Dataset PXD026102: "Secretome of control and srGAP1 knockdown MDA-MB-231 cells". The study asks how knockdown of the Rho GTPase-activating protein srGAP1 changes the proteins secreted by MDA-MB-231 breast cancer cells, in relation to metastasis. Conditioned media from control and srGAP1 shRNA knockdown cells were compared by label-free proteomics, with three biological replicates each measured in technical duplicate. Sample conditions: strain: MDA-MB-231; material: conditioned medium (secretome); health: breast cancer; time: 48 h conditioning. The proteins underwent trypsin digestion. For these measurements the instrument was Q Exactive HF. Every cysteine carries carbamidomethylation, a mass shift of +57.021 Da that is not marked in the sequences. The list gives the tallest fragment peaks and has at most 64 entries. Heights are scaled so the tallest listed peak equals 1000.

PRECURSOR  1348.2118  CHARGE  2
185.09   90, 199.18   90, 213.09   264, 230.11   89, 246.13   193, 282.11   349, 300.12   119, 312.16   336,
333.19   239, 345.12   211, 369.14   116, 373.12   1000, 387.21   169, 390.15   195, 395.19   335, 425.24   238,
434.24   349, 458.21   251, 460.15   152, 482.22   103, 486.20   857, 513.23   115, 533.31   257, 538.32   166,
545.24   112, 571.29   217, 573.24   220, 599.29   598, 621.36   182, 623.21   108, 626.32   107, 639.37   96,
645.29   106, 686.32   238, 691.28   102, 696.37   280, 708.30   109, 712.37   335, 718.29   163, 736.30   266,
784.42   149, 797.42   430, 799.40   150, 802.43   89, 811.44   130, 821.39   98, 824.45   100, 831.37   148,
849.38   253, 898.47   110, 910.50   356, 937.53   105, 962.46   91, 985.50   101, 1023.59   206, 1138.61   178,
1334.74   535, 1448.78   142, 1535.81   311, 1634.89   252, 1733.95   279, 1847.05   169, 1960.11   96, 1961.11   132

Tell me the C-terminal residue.
Lysine, K.

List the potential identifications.
YSPDCIIIVVSNPVDILTYVTWK
Estimated confidence: very high, 99%

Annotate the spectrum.
333.19 = y2+, 434.24 = y3+, 533.31 = y4+, 696.37 = y5+, 797.42 = y6+, 910.50 = y7+, 1023.59 = y8+, 1138.61 = y9+, 1334.74 = y11+, 1448.78 = y12+, 1535.81 = y13+, 1634.89 = y14+, 1733.95 = y15+, 1847.05 = y16+, 1960.11 = y17+, 623.21 = b5+, 736.30 = b6+, 849.38 = b7+, 962.46 = b8+, 718.29 = b6-H2O+, 831.37 = b7-H2O+, 708.30 = a6+, 821.39 = a7+, 282.11 = internal SPD-H2O, 300.12 = internal SPD, 312.16 = internal PVD, 373.12 = internal PDC, 387.21 = internal CII, 425.24 = internal PVDI, 460.15 = internal SPDC, 486.20 = internal PDCI, 538.32 = internal PVDIL, 599.29 = internal PDCII, 639.37 = internal PVDILT, 712.37 = internal PDCIII, 1961.11 = y17+ iso1

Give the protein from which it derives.
L-lactate dehydrogenase B chain (LDHB, P07195), residues 128 to 150.